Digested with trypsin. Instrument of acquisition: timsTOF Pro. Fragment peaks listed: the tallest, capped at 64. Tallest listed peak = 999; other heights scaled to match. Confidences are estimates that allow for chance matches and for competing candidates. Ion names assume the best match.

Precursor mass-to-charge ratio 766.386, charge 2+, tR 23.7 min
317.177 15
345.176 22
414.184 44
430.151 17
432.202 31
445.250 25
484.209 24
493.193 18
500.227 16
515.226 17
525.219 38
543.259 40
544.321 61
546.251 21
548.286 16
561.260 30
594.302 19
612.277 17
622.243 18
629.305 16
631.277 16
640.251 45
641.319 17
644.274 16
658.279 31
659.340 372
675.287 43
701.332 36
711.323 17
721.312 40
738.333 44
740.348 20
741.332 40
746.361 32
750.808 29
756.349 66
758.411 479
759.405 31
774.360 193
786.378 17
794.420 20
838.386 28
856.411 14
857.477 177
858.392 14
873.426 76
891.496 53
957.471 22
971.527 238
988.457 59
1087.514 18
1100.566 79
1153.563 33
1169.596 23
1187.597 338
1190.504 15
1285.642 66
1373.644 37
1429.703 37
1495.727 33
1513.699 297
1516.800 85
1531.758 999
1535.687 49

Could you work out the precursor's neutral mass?
Applying (m/z − 1.00728) × 2 yields 1530.757 Da.

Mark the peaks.
445.250	y4
544.321	y5 +V
659.340	y6 +D
758.411	y7 +V
857.477	y8 +V
971.527	y9 +N
1100.566	y10 +E
1187.597	y11 +S
594.302	y11^2
345.176	b4
432.202	b5 +S
675.287	b7 +EN
774.360	b8 +V
873.426	b9 +V
988.457	b10 +D
1087.514	b11 +V
1169.596	y11-18
756.349	b8-18
856.411	b9-17
746.361	a8
1531.758	precursor

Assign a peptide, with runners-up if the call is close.
SGSISENVVDVNGVR
Match probability: 99%

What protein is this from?
DUF21-domain-containing protein (PDIGIT_LOCUS4987, A0A9W4XHC2), residues 749 to 763.

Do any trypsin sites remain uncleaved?
None present.

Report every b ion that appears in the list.
b4, b5, b7, b8, b9, b10 and b11.

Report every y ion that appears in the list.
y4, y5, y6, y7, y8, y9, y10 and y11.